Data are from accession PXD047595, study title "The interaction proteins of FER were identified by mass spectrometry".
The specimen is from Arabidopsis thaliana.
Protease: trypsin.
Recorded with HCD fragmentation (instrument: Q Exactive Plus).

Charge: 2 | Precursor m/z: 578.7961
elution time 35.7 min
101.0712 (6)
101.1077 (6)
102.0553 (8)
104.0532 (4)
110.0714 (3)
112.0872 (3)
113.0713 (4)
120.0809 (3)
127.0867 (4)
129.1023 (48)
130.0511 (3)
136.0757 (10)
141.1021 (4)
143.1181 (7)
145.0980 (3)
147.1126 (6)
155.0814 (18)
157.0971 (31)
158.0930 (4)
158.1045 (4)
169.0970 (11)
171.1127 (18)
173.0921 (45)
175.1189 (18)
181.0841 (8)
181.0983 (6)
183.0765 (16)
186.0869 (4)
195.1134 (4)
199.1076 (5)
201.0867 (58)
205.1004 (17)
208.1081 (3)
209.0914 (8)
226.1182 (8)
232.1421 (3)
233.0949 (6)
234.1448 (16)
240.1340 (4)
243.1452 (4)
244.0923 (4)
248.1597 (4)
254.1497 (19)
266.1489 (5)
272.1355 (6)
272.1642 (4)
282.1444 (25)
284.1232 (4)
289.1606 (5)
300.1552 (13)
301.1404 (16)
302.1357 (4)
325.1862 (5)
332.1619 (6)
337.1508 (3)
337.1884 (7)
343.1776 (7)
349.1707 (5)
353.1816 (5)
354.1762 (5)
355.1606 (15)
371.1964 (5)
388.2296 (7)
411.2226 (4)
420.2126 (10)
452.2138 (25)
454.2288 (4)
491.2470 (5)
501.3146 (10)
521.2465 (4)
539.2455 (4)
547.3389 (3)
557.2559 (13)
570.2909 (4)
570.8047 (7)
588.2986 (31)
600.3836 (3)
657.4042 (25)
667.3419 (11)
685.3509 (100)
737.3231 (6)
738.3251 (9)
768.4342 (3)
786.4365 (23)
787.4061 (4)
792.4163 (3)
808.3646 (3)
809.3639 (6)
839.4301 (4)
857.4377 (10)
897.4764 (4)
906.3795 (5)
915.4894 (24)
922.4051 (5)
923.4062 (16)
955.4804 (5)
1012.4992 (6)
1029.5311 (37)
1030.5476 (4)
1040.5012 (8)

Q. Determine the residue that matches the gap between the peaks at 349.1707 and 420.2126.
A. A gap of 71.0419 fits alanine (A), residue mass 71.0371.

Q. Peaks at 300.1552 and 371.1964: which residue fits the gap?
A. A gap of 71.0412 fits alanine (A), residue mass 71.0371.

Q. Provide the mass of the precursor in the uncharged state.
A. 1155.578 Da, found by subtracting 1.00728 from the m/z and multiplying the difference by 2.

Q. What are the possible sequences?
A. {"EAVATPPAADSK": "firm"}

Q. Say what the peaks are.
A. 685.3509 (y7) | 201.0867 (b2) | 129.1023 (y1-H2O) | 173.0921 (a2) | 588.2986 (y6) | 282.1444 (b3-H2O) | 452.2138 (PPAAD internal) | 234.1448 (y2) | 183.0765 (b2-H2O) | 355.1606 (PAAD internal) | 300.1552 (b3) | 667.3419 (y7-H2O) | 857.4377 (y9) | 420.2126 (y4) | 102.0553 (a1) | 343.1776 (y7++) | 337.1884 (PPAA internal) | 147.1126 (y1) | 101.1077 (imm(K)) | 349.1707 (y3) | 371.1964 (b4) | 491.2470 (y5) | 266.1489 (PPA internal) | 353.1816 (b4-H2O) | 272.1642 (a3) | 539.2455 (PPAADS internal) | 454.2288 (b5-H2O) | 839.4301 (y9-H2O) | 240.1340 (PAA internal)

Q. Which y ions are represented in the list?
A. y1, y2, y3, y4, y5, y6, y7 and y9.

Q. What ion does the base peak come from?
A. At m/z 685.3509: y7, corresponding to the last 7 residues (PPAADSK), charge 1+.